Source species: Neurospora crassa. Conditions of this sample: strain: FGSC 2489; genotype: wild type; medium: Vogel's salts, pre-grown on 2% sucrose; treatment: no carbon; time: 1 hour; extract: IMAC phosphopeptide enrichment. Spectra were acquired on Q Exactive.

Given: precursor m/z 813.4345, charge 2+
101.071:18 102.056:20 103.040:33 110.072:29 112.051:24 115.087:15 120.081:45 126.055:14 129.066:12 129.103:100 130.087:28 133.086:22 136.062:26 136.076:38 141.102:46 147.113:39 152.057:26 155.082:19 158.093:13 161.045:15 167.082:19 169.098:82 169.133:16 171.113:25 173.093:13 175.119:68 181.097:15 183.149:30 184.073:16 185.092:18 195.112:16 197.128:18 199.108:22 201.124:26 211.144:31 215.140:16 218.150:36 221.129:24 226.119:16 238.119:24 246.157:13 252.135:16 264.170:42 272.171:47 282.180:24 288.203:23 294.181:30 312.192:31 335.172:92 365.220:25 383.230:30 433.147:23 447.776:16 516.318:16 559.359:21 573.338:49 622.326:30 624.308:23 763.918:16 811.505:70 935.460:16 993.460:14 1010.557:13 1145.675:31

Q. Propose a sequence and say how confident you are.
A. APLTPPGT[Phospho]PVVNALAK
ID confidence: confident, 99%

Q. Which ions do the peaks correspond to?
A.
mz,ion
129.103,y1-H2O
169.098,b2
811.505,y8
573.338,y12-H3PO4++
141.102,a2
264.170,b3-H2O
147.113,y1
218.150,y2
1145.675,y12-H3PO4
312.192,internal PLT
622.326,y12++
294.181,internal PLT-H2O
383.230,b4
130.087,y1-NH3
201.124,y2-NH3
365.220,b4-H2O
282.180,b3
433.147,internal PPGT[Phospho]
516.318,y5
447.776,y9-H3PO4++
252.135,internal PPG

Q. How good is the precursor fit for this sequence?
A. Theoretical m/z = 813.4368, thus error = -2.8 ppm.

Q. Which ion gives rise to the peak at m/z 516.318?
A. Identity of m/z 516.318: y5 - the last 5 residues (NALAK), charge 1+.